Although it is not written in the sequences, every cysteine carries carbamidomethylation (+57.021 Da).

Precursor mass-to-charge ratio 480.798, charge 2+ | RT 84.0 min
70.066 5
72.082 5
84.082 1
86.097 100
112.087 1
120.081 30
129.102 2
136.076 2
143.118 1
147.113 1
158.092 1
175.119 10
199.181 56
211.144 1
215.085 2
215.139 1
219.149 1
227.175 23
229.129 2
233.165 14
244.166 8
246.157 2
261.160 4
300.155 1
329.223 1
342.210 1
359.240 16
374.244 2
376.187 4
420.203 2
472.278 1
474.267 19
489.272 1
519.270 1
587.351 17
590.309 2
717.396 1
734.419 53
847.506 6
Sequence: LLFIDLAR, secure, 99%
Modifications: none
Formula: C46H77N11O11
Monoisotopic mass: 959.5804 Da
Bonds covered: 7 of 7
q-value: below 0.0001
Organism: Myxococcus xanthus
Stretches of unproven order: none
Ions assigned:
70.066 5 ?
72.082 5 ?
84.082 1 ?
86.097 100 imm L/I
112.087 1 imm R-NH3
120.081 30 imm F
129.102 2 ?
136.076 2 ?
143.118 1 ?
147.113 1 ?
158.092 1 y1-NH3
175.119 10 y1
199.181 56 a2
211.144 1 ?
215.085 2 ?
215.139 1 ?
219.149 1 ?
227.175 23 b2
229.129 2 y2-NH3
233.165 14 internal LF-CO
244.166 8 ?
246.157 2 y2
261.160 4 internal LF
300.155 1 internal DLA
329.223 1 ?
342.210 1 y3-NH3
359.240 16 y3
374.244 2 b3
376.187 4 internal FID
420.203 2 ?
472.278 1 ?
474.267 19 y4
489.272 1 internal LFID
519.270 1 ?
587.351 17 y5
590.309 2 ?
717.396 1 y6-NH3
734.419 53 y6
847.506 6 y7

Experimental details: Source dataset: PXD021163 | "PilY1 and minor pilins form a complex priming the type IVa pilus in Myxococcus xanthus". In terms of species, the sample is from Myxococcus xanthus DK 1622. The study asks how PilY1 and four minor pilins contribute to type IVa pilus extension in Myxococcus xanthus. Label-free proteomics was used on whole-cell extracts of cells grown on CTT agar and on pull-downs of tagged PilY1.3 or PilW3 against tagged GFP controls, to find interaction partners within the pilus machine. Cleavage enzyme: trypsin. Instrument for these spectra: Q Exactive.